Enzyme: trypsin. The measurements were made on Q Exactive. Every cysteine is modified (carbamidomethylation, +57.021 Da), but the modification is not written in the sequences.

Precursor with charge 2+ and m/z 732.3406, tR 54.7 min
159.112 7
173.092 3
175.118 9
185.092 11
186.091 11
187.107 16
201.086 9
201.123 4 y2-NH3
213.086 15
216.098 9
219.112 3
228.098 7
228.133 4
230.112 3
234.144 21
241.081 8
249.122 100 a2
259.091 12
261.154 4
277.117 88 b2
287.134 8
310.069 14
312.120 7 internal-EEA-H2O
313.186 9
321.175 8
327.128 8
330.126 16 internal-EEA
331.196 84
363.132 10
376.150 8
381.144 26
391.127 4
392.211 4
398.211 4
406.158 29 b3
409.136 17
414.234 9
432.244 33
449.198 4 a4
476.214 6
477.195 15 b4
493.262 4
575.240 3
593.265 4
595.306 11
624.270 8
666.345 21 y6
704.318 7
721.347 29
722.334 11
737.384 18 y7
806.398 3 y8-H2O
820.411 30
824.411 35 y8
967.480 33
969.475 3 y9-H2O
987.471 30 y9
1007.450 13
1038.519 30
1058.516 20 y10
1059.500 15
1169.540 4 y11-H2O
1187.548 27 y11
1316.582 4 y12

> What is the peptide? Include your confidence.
{"FEEAYSASYTPAK": 0.99}

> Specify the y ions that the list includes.
y6, y7, y8, y9, y10, y11 and y12.